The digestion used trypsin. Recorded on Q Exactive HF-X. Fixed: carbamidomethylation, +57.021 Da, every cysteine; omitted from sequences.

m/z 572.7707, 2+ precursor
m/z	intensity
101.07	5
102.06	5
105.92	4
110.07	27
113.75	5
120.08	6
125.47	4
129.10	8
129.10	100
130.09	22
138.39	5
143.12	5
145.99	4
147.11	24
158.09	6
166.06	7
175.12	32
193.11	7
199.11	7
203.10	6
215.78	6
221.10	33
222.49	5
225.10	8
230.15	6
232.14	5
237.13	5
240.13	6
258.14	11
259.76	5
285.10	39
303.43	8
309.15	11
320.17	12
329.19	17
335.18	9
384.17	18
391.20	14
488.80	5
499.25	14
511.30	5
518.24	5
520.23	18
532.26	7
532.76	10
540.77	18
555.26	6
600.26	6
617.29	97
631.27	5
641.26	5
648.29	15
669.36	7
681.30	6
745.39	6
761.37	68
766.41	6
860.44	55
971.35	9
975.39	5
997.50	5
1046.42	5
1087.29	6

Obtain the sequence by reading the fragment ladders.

In neutral form, the 2+ precursor at m/z 572.7707 has a mass of 1143.527 Da.

The y series is read from the C-terminus and starts from water plus a proton (19.018):
y1 175.12: +156.10 = R
y2 232.14: +57.02 = G
y4 520.23: +288.09 = a gap that could be C(+57.02) + Q
y5 648.29: +128.06 = Q
y6 761.37: +113.08 = L/I
y7 860.44: +99.07 = V
y8 997.50: +137.06 = H
The gap from the last y ion to the whole peptide (MH+) is 147.03, which corresponds to M(+15.99)

b series, N-terminal residue first, counted from a proton (1.007):
b2 285.10: +284.09 = a gap that could be H + M(+15.99)
b3 384.17: +99.07 = V

Partial sequence: M[Oxidation]HVLQ[gap 288.09]GR. L stands for leucine or isoleucine, which have the same mass.

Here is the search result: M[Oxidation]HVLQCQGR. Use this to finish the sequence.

C[Carbamidomethyl]Q accounts for the 288.09 gap (calc. 288.089).
Its calculated mass is 1143.528 Da, and the precursor gives 1143.527.

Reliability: near certain
Peak identities: 175.12 [y1], 232.14 [y2], 520.23 [y4], 648.29 [y5], 761.37 [y6], 860.44 [y7], 997.50 [y8], 499.25 [y8^2], 285.10 [b2], 384.17 [b3], 158.09 [y1-NH3], 631.27 [y5-NH3], 221.10 [b2-CH4SO], 320.17 [b3-CH4SO], 540.77 [parent-CH4SO^2], 101.07 [imm(Q)], 110.07 [imm(H)]